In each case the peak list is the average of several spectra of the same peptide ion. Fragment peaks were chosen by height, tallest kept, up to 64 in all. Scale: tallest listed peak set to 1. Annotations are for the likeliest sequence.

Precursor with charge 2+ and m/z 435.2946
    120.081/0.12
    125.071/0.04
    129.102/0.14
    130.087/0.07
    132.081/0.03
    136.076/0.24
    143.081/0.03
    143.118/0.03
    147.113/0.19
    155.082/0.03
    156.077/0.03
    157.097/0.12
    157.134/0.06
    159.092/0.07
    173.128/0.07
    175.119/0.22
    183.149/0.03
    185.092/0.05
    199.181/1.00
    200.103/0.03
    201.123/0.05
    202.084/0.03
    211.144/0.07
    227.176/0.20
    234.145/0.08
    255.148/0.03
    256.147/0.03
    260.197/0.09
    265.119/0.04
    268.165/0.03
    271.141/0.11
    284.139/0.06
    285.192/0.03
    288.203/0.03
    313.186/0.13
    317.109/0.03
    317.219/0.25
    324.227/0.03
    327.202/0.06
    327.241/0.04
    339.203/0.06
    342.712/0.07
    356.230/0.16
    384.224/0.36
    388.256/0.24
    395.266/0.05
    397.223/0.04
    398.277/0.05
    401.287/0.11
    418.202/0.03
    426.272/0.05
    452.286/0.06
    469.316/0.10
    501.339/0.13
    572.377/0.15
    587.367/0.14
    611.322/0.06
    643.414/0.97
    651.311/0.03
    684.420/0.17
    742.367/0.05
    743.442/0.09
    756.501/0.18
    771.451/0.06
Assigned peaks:
* 147.113 = y1+ +K
* 260.197 = y2+ +I
* 317.219 = y3+ +G
* 388.256 = y4+ +A
* 501.339 = y5+ +L
* 572.377 = y6+ +A
* 643.414 = y7+ +A
* 756.501 = y8+ +I
* 227.176 = b2+ +II
* 129.102 = y1-H2O+
* 130.087 = y1-NH3+
* 199.181 = a2+
* 143.081 = internal AA
* 313.186 = internal ALAG
* 327.202 = internal AALA
Shortlist:
1) IIAALAGIK (confidence 99%)
Calculated mass: 868.5746 Da; From protein: Pseudouridine-5'-phosphate glycosidase (psuG, P33025); Position in protein: 118-126

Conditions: Sample: Escherichia coli. Fragmentation was carried out by HCD.